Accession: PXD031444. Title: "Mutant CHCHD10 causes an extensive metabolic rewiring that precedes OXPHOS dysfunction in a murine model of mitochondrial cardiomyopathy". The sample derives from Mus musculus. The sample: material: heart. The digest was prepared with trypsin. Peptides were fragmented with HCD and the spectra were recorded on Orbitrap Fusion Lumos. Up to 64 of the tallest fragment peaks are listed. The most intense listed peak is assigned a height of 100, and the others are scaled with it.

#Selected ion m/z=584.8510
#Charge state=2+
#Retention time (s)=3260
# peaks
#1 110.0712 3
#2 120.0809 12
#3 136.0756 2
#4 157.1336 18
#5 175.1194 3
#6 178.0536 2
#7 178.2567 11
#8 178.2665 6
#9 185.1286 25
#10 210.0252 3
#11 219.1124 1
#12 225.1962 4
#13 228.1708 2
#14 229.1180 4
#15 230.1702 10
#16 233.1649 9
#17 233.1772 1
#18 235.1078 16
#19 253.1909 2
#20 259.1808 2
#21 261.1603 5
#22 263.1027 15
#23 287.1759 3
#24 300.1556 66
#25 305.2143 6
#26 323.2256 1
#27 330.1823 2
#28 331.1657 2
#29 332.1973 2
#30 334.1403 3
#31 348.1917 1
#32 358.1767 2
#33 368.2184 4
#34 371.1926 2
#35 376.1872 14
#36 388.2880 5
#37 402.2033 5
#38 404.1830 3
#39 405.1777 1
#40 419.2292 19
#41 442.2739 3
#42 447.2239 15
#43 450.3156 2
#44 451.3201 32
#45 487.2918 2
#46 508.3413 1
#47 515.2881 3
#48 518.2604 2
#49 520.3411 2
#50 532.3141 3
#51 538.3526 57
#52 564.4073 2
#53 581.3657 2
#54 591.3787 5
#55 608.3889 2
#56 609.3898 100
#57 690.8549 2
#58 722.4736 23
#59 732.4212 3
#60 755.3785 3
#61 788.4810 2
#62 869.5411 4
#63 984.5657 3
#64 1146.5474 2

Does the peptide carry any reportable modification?
Reportable modification: yes; a TMTpro tag on K8.

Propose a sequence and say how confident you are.
ALDFIASK[+304.2071] [99%]

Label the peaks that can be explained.
609.3898 = y3, 300.1556 = b3, 538.3526 = y2, 451.3201 = y1, 185.1286 = b2, 722.4736 = y4, 419.2292 = a4, 157.1336 = a2, 235.1078 = internal DF-28, 263.1027 = internal DF, 447.2239 = b4, 376.1872 = internal LDF, 120.0809 = immonium F, 233.1649 = internal FI-28, 305.2143 = intact tag, 261.1603 = internal FI, 591.3787 = y3-18, 229.1180 = internal LD, 869.5411 = y5, 984.5657 = y6, 332.1973 = internal FIA, 520.3411 = y2-18

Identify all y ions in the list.
y1, y2, y3, y4, y5 and y6.